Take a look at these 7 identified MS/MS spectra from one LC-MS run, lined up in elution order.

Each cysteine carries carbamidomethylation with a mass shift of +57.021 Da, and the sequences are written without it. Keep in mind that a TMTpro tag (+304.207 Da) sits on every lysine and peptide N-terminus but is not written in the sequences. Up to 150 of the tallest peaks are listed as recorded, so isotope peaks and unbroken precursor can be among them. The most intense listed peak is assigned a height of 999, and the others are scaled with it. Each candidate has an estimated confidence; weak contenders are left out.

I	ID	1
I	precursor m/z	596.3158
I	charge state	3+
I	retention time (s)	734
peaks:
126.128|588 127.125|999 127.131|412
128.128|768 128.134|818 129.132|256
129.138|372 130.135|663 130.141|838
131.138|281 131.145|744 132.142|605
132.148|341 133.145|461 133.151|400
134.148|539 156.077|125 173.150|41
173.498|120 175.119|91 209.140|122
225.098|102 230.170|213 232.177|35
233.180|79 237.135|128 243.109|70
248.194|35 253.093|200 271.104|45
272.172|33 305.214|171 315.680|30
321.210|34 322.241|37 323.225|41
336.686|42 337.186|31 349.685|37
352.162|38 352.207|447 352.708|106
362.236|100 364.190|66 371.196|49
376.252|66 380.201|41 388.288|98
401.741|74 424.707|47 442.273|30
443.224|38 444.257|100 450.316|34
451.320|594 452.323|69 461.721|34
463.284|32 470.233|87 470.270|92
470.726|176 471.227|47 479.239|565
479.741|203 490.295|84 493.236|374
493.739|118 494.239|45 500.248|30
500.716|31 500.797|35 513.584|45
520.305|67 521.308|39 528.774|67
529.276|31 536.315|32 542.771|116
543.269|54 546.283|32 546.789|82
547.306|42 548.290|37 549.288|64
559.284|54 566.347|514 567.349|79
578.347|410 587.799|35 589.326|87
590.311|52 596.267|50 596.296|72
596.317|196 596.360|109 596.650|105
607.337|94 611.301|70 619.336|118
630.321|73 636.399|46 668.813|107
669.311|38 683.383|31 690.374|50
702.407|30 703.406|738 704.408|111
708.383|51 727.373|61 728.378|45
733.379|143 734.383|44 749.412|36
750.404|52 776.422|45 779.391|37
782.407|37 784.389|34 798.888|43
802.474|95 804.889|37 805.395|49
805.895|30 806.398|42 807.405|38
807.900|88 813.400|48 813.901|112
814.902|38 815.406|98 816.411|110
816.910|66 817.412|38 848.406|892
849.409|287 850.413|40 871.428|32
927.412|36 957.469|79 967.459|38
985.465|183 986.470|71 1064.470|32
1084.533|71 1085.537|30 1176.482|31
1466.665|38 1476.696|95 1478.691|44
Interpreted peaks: [(451.320, "y1+"), (566.347, "y2+"), (703.406, "y3+"), (352.207, "y3++"), (802.474, "y4+"), (401.741, "y4++"), (470.270, "y5++"), (362.236, "b1+"), (490.295, "b2+"), (619.336, "b3+"), (733.379, "b4+"), (848.406, "b5+"), (985.465, "b6+"), (493.236, "b6++"), (1084.533, "b7+"), (542.771, "b7++"), (611.301, "b8++"), (668.813, "b9++"), (967.459, "b6-H2O+"), (957.469, "a6+"), (590.311, "precursor-H2O+++"), (596.317, "precursor+++"), (209.140, "HV-CO internal"), (225.098, "DH-CO internal"), (237.135, "HV internal"), (253.093, "DH internal"), (352.162, "DHV internal"), (305.214, "intact tag"), (126.128, "reporter ion"), (127.125, "reporter ion"), (127.131, "reporter ion"), (128.128, "reporter ion"), (128.134, "reporter ion"), (129.132, "reporter ion"), (129.138, "reporter ion"), (130.135, "reporter ion"), (130.141, "reporter ion"), (131.138, "reporter ion"), (131.145, "reporter ion"), (132.142, "reporter ion"), (132.148, "reporter ion"), (133.145, "reporter ion"), (133.151, "reporter ion"), (134.148, "reporter ion"), (352.708, "y3++ M+1"), (452.323, "y1+ M+1"), (493.739, "b6++ M+1"), (494.239, "b6++ M+2"), (543.269, "b7++ M+1"), (567.349, "y2+ M+1"), (596.650, "precursor+++ M+1"), (669.311, "b9++ M+1"), (704.408, "y3+ M+1"), (734.383, "b4+ M+1"), (849.409, "b5+ M+1"), (850.413, "b5+ M+2"), (986.470, "b6+ M+1"), (1085.537, "b7+ M+1")]
Call: GQENDHVHDK
Reliability: secure, 99%
Close rivals: -
Mods: only the fixed ones | Chemical formula: C63[13C]14H121N19[15N]4O25 | Theoretical neutral mass: 1785.9255 Da | Mass error: +0.0 ppm | Protein: Peptidyl-prolyl cis-trans isomerase G (Ppig, O55035) | Protein's organism: Rattus norvegicus | Order taken from the database: none

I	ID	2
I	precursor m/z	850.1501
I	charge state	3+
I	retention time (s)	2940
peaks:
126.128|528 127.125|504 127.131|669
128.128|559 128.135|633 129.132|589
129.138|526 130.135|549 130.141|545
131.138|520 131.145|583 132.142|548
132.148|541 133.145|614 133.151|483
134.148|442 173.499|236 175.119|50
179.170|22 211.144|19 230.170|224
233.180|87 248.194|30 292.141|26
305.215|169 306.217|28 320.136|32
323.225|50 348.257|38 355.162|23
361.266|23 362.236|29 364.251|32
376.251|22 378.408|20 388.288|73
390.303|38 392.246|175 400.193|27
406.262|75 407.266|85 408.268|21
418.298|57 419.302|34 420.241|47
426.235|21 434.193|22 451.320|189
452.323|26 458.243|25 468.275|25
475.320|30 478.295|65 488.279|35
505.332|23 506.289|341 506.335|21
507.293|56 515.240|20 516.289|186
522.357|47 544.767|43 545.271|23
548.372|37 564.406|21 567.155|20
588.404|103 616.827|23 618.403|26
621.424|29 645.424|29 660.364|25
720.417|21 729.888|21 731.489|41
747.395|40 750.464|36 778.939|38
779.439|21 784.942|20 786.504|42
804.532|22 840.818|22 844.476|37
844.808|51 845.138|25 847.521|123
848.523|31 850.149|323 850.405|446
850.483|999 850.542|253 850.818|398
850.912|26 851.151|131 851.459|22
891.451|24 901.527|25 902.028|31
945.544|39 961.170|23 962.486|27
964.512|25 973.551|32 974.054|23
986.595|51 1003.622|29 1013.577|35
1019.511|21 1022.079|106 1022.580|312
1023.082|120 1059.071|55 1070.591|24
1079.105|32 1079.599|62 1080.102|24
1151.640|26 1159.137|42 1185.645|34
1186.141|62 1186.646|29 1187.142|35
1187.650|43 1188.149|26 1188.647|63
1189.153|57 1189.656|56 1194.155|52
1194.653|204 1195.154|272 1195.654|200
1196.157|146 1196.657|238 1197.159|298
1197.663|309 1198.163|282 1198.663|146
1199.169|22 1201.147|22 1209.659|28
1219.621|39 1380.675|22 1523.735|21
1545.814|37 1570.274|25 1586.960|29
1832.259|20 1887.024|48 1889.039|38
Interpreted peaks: [(451.320, "y1+"), (522.357, "y2+"), (621.424, "y3+"), (750.464, "y4+"), (847.521, "y5+"), (1003.622, "y6+"), (1586.960, "y12+"), (901.527, "y15++"), (973.551, "y17++"), (1022.079, "y18++"), (1079.105, "y19++"), (392.246, "b1+"), (506.289, "b2+"), (660.364, "b4+"), (747.395, "b5+"), (891.451, "b7+"), (962.486, "b8+"), (1219.621, "b11+"), (1545.814, "b14+"), (964.512, "b17++"), (505.332, "y2-NH3+"), (986.595, "y6-NH3+"), (1070.591, "y19-NH3++"), (488.279, "b2-H2O+"), (364.251, "a1+"), (478.295, "a2+"), (844.476, "precursor-NH3+++"), (850.149, "precursor+++"), (305.215, "intact tag"), (126.128, "reporter ion"), (127.125, "reporter ion"), (127.131, "reporter ion"), (128.128, "reporter ion"), (128.135, "reporter ion"), (129.132, "reporter ion"), (129.138, "reporter ion"), (130.135, "reporter ion"), (130.141, "reporter ion"), (131.138, "reporter ion"), (131.145, "reporter ion"), (132.142, "reporter ion"), (132.148, "reporter ion"), (133.145, "reporter ion"), (133.151, "reporter ion"), (134.148, "reporter ion"), (306.217, "intact tag M+1"), (452.323, "y1+ M+1"), (507.293, "b2+ M+1"), (844.808, "precursor-NH3+++ M+1"), (845.138, "precursor-NH3+++ M+2"), (848.523, "y5+ M+1"), (902.028, "y15++ M+1"), (974.054, "y17++ M+1"), (1079.599, "y19++ M+1"), (1080.102, "y19++ M+2")]
Call: SNPGSGSASGLVQVRPEVAK
Reliability: secure, 99%
Close rivals: -
Mods: only the fixed ones | Chemical formula: C97[13C]14H188N28[15N]4O35 | Theoretical neutral mass: 2547.4266 Da | Mass error: +0.7 ppm | Order taken from the database: G6-S7, S9-L11, V12-V14

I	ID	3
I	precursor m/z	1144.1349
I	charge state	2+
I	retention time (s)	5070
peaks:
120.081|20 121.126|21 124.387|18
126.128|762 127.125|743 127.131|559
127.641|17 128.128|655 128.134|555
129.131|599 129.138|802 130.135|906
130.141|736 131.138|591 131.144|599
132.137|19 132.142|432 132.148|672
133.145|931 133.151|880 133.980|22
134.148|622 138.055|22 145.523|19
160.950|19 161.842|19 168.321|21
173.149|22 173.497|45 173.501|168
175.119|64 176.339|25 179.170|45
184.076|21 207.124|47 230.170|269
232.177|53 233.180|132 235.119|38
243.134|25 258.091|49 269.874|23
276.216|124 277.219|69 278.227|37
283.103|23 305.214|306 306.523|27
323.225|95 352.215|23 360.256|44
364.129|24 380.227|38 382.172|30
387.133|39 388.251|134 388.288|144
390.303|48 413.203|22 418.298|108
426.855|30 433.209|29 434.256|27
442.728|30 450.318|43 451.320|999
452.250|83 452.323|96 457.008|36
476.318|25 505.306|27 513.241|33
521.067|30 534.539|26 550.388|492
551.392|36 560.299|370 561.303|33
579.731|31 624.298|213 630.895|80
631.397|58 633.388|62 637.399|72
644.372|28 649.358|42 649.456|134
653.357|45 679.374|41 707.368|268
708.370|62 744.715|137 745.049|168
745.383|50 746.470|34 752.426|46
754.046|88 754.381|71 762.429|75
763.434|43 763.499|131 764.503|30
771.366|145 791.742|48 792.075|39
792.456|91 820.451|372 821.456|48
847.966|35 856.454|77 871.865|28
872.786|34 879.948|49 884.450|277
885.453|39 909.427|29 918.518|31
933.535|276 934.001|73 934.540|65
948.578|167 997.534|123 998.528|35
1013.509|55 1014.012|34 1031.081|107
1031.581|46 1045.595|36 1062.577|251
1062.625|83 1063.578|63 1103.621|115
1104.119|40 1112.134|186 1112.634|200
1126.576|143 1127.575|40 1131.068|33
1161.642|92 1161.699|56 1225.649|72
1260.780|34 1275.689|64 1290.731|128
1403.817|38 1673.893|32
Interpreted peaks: [(451.320, "y1+"), (550.388, "y2+"), (649.456, "y3+"), (763.499, "y4+"), (948.578, "y6+"), (1062.625, "y7+"), (1161.699, "y8+"), (1290.731, "y9+"), (1403.817, "y10+"), (918.518, "y14++"), (452.250, "b1+"), (624.298, "b3+"), (771.366, "b4+"), (884.450, "b5+"), (997.534, "b6+"), (1126.576, "b7+"), (1225.649, "b8+"), (746.470, "y4-NH3+"), (1045.595, "y7-NH3+"), (560.299, "b3-CH4SO+"), (707.368, "b4-CH4SO+"), (820.451, "b5-CH4SO+"), (933.535, "b6-CH4SO+"), (1062.577, "b7-CH4SO+"), (1161.642, "b8-CH4SO+"), (1275.689, "b9-CH4SO+"), (856.454, "a5+"), (1112.134, "precursor-CH4SO++"), (433.209, "GDFL internal"), (120.081, "immonium F"), (305.214, "intact tag"), (126.128, "reporter ion"), (127.125, "reporter ion"), (127.131, "reporter ion"), (128.128, "reporter ion"), (128.134, "reporter ion"), (129.131, "reporter ion"), (129.138, "reporter ion"), (130.135, "reporter ion"), (130.141, "reporter ion"), (131.138, "reporter ion"), (131.144, "reporter ion"), (132.137, "reporter ion"), (132.142, "reporter ion"), (132.148, "reporter ion"), (133.145, "reporter ion"), (133.151, "reporter ion"), (134.148, "reporter ion"), (452.323, "y1+ M+1"), (551.392, "y2+ M+1"), (561.303, "b3-CH4SO+ M+1"), (708.370, "b4-CH4SO+ M+1"), (764.503, "y4+ M+1"), (821.456, "b5-CH4SO+ M+1"), (885.453, "b5+ M+1"), (934.540, "b6-CH4SO+ M+1"), (998.528, "b6+ M+1"), (1063.578, "b7-CH4SO+ M+1"), (1112.634, "precursor-CH4SO++ M+1"), (1127.575, "b7+ M+1")]
Call: M[Oxidation]GDFLIEVNGQNVVK
Reliability: secure, 99%
Close rivals: -
Mods: oxidation on M1 | Chemical formula: C89[13C]14H169N21[15N]4O30S | Theoretical neutral mass: 2286.2539 Da | Mass error: +0.6 ppm | Protein: SH3 and multiple ankyrin repeat domains protein 1 (Shank1, Q9WV48) | Protein's organism: Rattus norvegicus | Order taken from the database: G2-D3, G10-Q11

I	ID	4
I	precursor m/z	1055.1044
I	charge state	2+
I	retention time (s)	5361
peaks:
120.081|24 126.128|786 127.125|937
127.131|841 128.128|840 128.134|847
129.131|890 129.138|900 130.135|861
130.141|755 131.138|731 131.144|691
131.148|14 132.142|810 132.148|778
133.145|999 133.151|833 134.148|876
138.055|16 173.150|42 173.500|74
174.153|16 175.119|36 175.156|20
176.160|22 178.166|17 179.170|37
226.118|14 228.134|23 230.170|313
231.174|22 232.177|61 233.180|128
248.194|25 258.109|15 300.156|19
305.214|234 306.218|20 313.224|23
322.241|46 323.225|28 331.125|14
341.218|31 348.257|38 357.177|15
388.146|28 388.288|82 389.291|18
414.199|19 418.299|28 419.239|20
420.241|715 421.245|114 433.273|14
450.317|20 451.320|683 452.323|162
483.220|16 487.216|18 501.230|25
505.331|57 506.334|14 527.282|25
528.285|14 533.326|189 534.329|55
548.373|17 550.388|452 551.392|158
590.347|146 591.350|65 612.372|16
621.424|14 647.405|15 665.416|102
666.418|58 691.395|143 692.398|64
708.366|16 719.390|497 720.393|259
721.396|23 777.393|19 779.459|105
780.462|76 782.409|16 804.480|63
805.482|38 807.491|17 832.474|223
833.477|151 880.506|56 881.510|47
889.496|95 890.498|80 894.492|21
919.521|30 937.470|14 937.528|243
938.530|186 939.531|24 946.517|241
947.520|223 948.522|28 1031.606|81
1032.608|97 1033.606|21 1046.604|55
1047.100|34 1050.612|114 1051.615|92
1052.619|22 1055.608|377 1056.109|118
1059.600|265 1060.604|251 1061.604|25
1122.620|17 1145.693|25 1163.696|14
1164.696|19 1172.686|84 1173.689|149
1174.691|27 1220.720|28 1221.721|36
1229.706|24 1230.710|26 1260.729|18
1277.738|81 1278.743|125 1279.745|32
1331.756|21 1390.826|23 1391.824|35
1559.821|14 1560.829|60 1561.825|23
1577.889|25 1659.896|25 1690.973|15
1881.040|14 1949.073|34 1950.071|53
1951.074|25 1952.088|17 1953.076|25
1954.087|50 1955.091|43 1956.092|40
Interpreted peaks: [(451.320, "y1+"), (550.388, "y2+"), (665.416, "y3+"), (779.459, "y4+"), (880.506, "y5+"), (937.528, "y6+"), (1050.612, "y7+"), (1163.696, "y8+"), (1220.720, "y9+"), (1277.738, "y10+"), (1390.826, "y11+"), (420.241, "b1+"), (533.326, "b2+"), (590.347, "b3+"), (719.390, "b4+"), (832.474, "b5+"), (889.496, "b6+"), (946.517, "b7+"), (1059.600, "b8+"), (1172.686, "b9+"), (1229.706, "b10+"), (1559.821, "b13+"), (647.405, "y3-H2O+"), (919.521, "y6-H2O+"), (1032.608, "y7-H2O+"), (1145.693, "y8-H2O+"), (505.331, "a2+"), (691.395, "a4+"), (804.480, "a5+"), (1031.606, "a8+"), (228.134, "IGG internal"), (300.156, "LGE internal"), (331.125, "TND internal"), (341.218, "IGGI internal"), (357.177, "GEIG internal"), (388.146, "GTND internal"), (305.214, "intact tag"), (126.128, "reporter ion"), (127.125, "reporter ion"), (127.131, "reporter ion"), (128.128, "reporter ion"), (128.134, "reporter ion"), (129.131, "reporter ion"), (129.138, "reporter ion"), (130.135, "reporter ion"), (130.141, "reporter ion"), (131.138, "reporter ion"), (131.144, "reporter ion"), (131.148, "reporter ion"), (132.142, "reporter ion"), (132.148, "reporter ion"), (133.145, "reporter ion"), (133.151, "reporter ion"), (134.148, "reporter ion"), (306.218, "intact tag M+1"), (421.245, "b1+ M+1"), (452.323, "y1+ M+1"), (506.334, "a2+ M+1"), (534.329, "b2+ M+1"), (551.392, "y2+ M+1"), (591.350, "b3+ M+1"), (666.418, "y3+ M+1"), (692.398, "a4+ M+1"), (720.393, "b4+ M+1"), (721.396, "b4+ M+2"), (780.462, "y4+ M+1"), (805.482, "a5+ M+1"), (833.477, "b5+ M+1"), (881.510, "y5+ M+1"), (890.498, "b6+ M+1"), (938.530, "y6+ M+1"), (939.531, "y6+ M+2"), (947.520, "b7+ M+1"), (948.522, "b7+ M+2"), (1033.606, "y7-H2O+ M+1"), (1051.615, "y7+ M+1"), (1052.619, "y7+ M+2"), (1060.604, "b8+ M+1"), (1061.604, "b8+ M+2"), (1164.696, "y8+ M+1"), (1221.721, "y9+ M+1"), (1230.710, "b10+ M+1"), (1278.743, "y10+ M+1"), (1279.745, "y10+ M+2"), (1391.824, "y11+ M+1")]
Call: DLGEIGGIIGTNDVK
Reliability: secure, 99%
Close rivals: -
Mods: only the fixed ones | Chemical formula: C80[13C]14H159N19[15N]4O30 | Theoretical neutral mass: 2108.1974 Da | Mass error: -1.5 ppm | Protein: Kinesin heavy chain isoform 5C (Kif5c, P56536) | Protein's organism: Rattus norvegicus | Order taken from the database: none

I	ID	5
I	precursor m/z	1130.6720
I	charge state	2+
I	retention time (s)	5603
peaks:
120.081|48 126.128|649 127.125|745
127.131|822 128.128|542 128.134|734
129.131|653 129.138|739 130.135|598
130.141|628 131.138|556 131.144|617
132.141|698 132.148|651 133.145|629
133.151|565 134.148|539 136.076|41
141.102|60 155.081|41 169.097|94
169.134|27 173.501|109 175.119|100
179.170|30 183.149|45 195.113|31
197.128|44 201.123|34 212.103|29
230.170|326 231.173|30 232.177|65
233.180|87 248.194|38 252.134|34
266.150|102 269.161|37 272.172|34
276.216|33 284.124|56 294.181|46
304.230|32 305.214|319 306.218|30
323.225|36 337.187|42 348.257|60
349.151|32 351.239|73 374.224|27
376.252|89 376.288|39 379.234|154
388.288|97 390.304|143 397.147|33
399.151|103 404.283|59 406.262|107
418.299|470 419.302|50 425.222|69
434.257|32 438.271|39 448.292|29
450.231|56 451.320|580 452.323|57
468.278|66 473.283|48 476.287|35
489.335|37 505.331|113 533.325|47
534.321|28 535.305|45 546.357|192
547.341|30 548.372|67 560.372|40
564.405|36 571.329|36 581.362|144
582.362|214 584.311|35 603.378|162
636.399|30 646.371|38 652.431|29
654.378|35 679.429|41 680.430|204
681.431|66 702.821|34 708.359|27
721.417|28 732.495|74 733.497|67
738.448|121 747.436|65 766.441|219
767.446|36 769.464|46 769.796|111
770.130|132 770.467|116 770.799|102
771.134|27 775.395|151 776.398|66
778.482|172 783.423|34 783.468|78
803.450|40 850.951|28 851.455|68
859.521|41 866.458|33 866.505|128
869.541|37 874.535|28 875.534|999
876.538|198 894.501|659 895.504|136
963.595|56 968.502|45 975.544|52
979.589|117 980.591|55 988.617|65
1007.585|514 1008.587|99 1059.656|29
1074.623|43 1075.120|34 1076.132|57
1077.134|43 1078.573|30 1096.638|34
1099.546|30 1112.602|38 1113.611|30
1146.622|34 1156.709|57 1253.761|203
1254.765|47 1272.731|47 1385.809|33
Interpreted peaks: [(451.320, "y1+"), (582.362, "y2+"), (778.482, "y4+"), (875.534, "y5+"), (988.617, "y6+"), (1059.656, "y7+"), (1156.709, "y8+"), (1253.761, "y9+"), (418.299, "b1+"), (546.357, "b2+"), (603.378, "b3+"), (766.441, "b4+"), (894.501, "b5+"), (1007.585, "b6+"), (1272.731, "b9+"), (1385.809, "b10+"), (390.304, "a1+"), (738.448, "a4+"), (866.505, "a5+"), (979.589, "a6+"), (141.102, "PA-CO internal"), (169.097, "PA internal"), (169.134, "PV-CO internal"), (195.113, "PP internal"), (197.128, "PV internal"), (266.150, "PPA internal"), (294.181, "PPV internal"), (349.151, "QGY internal"), (379.234, "LPPA internal"), (425.222, "PPVM internal"), (476.287, "PPALP internal"), (136.076, "immonium Y"), (305.214, "intact tag"), (126.128, "reporter ion"), (127.125, "reporter ion"), (127.131, "reporter ion"), (128.128, "reporter ion"), (128.134, "reporter ion"), (129.131, "reporter ion"), (129.138, "reporter ion"), (130.135, "reporter ion"), (130.141, "reporter ion"), (131.138, "reporter ion"), (131.144, "reporter ion"), (132.141, "reporter ion"), (132.148, "reporter ion"), (133.145, "reporter ion"), (133.151, "reporter ion"), (134.148, "reporter ion"), (306.218, "intact tag M+1"), (419.302, "b1+ M+1"), (452.323, "y1+ M+1"), (767.446, "b4+ M+1"), (876.538, "y5+ M+1"), (895.504, "b5+ M+1"), (980.591, "a6+ M+1"), (1008.587, "b6+ M+1"), (1254.765, "y9+ M+1")]
Call: LQGYQLPPALPPVMK
Reliability: secure, 99%
Close rivals: -
Mods: only the fixed ones | Chemical formula: C94[13C]14H176N20[15N]4O25S | Theoretical neutral mass: 2259.3310 Da | Mass error: -0.7 ppm | Protein: Intersectin-1 (Itsn1, Q9WVE9) | Protein's organism: Rattus norvegicus | Order taken from the database: P12-V13

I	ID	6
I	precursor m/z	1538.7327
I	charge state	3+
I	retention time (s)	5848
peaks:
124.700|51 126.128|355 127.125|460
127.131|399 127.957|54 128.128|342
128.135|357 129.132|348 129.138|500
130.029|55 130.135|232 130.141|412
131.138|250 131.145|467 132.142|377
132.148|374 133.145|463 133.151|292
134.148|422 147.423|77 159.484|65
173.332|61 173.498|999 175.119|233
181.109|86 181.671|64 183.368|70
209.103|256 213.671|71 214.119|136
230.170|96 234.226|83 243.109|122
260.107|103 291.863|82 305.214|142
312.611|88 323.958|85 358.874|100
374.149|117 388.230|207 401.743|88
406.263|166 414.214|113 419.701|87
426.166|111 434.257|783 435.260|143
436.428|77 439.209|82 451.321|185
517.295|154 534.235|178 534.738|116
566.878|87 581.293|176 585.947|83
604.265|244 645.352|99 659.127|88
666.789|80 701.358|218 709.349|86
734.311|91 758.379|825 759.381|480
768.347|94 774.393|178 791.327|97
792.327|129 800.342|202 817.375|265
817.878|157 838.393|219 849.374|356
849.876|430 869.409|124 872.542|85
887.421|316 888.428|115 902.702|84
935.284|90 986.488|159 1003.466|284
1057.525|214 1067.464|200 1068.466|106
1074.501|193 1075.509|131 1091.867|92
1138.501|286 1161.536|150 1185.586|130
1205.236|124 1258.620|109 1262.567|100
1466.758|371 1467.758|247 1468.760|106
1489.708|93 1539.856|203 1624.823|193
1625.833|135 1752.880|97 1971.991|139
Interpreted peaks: [(175.119, "y1+"), (388.230, "y3+"), (701.358, "y6+"), (758.379, "y7+"), (887.421, "y8+"), (986.488, "y9+"), (1057.525, "y10+"), (1185.586, "y11+"), (1466.758, "y14+"), (1624.823, "y16+"), (1752.880, "y17+"), (434.257, "b1+"), (581.293, "b2+"), (709.349, "b3+"), (838.393, "b4+"), (1067.464, "b6+"), (1138.501, "b7+"), (869.409, "y8-H2O+"), (517.295, "b2-CH4SO+"), (645.352, "b3-CH4SO+"), (774.393, "b4-CH4SO+"), (1003.466, "b6-CH4SO+"), (1074.501, "b7-CH4SO+"), (1161.536, "b8-CH4SO+"), (406.263, "a1+"), (374.149, "MQN internal"), (414.214, "YLH internal"), (426.166, "FDY internal"), (305.214, "intact tag"), (126.128, "reporter ion"), (127.125, "reporter ion"), (127.131, "reporter ion"), (128.128, "reporter ion"), (128.135, "reporter ion"), (129.132, "reporter ion"), (129.138, "reporter ion"), (130.135, "reporter ion"), (130.141, "reporter ion"), (131.138, "reporter ion"), (131.145, "reporter ion"), (132.142, "reporter ion"), (132.148, "reporter ion"), (133.145, "reporter ion"), (133.151, "reporter ion"), (134.148, "reporter ion"), (435.260, "b1+ M+1"), (759.381, "y7+ M+1"), (888.428, "y8+ M+1"), (1068.466, "b6+ M+1"), (1075.509, "b7-CH4SO+ M+1"), (1467.758, "y14+ M+1"), (1468.760, "y14+ M+2"), (1625.833, "y16+ M+1")]
Call: EM[Oxidation]QENDASMQNVVFDYLHATAFQGTPLAQAVEGPSENVR
Reliability: probable, 90%
Close rivals: -
Mods: oxidation on M2 | Chemical formula: C192[13C]7H306N52[15N]2O68S2 | Theoretical neutral mass: 4613.1763 Da | Mass error: -0.0 ppm | Protein: Cytochrome b-c1 complex subunit 1, mitochondrial (Uqcrc1, Q68FY0) | Protein's organism: Rattus norvegicus | Order taken from the database: N5-D6, S8-F22, G24-T25, P26-A28, P34-E36, N37-V38

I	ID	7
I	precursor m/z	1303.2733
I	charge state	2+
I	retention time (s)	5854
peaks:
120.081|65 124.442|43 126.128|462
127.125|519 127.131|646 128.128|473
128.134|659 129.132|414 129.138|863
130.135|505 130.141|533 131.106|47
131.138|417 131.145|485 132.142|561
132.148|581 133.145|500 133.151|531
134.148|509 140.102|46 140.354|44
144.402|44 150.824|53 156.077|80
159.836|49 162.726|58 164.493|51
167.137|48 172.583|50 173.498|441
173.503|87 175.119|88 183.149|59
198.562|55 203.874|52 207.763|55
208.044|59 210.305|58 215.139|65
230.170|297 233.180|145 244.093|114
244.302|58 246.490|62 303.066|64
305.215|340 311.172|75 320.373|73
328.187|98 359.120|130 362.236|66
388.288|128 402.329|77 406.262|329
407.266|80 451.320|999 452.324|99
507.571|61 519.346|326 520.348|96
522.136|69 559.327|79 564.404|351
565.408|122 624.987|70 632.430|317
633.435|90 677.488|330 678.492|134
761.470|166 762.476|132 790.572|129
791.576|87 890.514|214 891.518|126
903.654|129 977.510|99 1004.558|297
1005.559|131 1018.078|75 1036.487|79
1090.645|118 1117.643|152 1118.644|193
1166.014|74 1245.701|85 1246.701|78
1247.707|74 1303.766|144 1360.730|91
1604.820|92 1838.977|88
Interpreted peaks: [(451.320, "y1+"), (564.404, "y2+"), (677.488, "y3+"), (790.572, "y4+"), (903.654, "y5+"), (406.262, "b1+"), (519.346, "b2+"), (632.430, "b3+"), (761.470, "b4+"), (890.514, "b5+"), (1004.558, "b6+"), (1117.643, "b7+"), (1245.701, "b8+"), (1360.730, "b9+"), (244.093, "EN internal"), (328.187, "DVL internal"), (359.120, "DQD internal"), (305.215, "intact tag"), (126.128, "reporter ion"), (127.125, "reporter ion"), (127.131, "reporter ion"), (128.128, "reporter ion"), (128.134, "reporter ion"), (129.132, "reporter ion"), (129.138, "reporter ion"), (130.135, "reporter ion"), (130.141, "reporter ion"), (131.138, "reporter ion"), (131.145, "reporter ion"), (132.142, "reporter ion"), (132.148, "reporter ion"), (133.145, "reporter ion"), (133.151, "reporter ion"), (134.148, "reporter ion"), (407.266, "b1+ M+1"), (452.324, "y1+ M+1"), (520.348, "b2+ M+1"), (565.408, "y2+ M+1"), (633.435, "b3+ M+1"), (678.492, "y3+ M+1"), (762.476, "b4+ M+1"), (791.576, "y4+ M+1"), (891.518, "b5+ M+1"), (1005.559, "b6+ M+1"), (1118.644, "b7+ M+1"), (1246.701, "b8+ M+1"), (1247.707, "b8+ M+2")]
Call: TILEENIQDQDVLLLIK
Reliability: secure, 99%
Close rivals: -
Mods: only the fixed ones | Chemical formula: C105[13C]14H203N23[15N]4O36 | Theoretical neutral mass: 2604.5235 Da | Mass error: +3.3 ppm | Order taken from the database: Q10-V12

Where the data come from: Sample organism: Rattus norvegicus. Experimental condition: material: whole brain. Cleavage enzyme: trypsin. Spectra were recorded on Orbitrap Fusion using HCD fragmentation.